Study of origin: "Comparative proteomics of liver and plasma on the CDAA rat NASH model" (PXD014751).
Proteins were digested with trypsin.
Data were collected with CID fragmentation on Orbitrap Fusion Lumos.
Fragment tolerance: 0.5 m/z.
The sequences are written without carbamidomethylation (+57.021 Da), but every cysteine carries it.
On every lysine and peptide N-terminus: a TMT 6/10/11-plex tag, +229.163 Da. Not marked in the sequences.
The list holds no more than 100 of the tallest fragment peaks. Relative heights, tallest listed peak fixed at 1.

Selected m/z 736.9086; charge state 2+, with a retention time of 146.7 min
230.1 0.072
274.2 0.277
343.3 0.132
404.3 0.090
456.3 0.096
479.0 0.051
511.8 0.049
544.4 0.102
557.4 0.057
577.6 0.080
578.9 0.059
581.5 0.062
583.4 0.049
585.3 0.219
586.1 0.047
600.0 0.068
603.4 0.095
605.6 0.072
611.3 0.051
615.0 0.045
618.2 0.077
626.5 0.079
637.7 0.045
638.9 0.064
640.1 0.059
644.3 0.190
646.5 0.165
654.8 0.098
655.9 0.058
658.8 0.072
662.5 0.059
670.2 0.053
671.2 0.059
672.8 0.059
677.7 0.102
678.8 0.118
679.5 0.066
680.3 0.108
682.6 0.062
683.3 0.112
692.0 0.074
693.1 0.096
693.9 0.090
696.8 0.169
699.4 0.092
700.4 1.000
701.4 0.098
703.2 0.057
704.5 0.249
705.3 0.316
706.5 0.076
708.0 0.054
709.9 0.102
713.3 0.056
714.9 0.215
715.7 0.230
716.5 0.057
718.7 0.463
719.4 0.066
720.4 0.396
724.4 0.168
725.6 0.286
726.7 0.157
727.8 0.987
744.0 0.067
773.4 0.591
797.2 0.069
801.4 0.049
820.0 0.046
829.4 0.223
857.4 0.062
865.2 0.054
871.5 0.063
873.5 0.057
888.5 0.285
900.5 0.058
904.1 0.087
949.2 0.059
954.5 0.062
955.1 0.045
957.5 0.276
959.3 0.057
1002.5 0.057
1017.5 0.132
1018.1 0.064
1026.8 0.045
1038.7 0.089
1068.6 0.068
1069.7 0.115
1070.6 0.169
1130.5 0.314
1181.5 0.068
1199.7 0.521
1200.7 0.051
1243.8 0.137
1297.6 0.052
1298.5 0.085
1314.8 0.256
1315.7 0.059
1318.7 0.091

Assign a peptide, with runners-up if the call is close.
LLEDEQLEVR
Estimated confidence: 99%

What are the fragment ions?
| m/z | ion |
|---|---|
| 274.2 | y2 |
| 343.3 | b1 |
| 456.3 | b2 |
| 557.4 | a3 |
| 585.3 | b3 |
| 586.1 | b3 isotope |
| 644.3 | y5 |
| 700.4 | b4 |
| 701.4 | b4 isotope |
| 727.8 | parent-H2O^2+ |
| 773.4 | y6 |
| 829.4 | b5 |
| 871.5 | y7-NH3 |
| 888.5 | y7 |
| 957.5 | b6 |
| 1017.5 | y8 |
| 1070.6 | b7 |
| 1130.5 | y9 |
| 1199.7 | b8 |
| 1200.7 | b8 isotope |
| 1298.5 | b9 |

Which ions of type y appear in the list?
y2, y5, y6, y7, y8 and y9.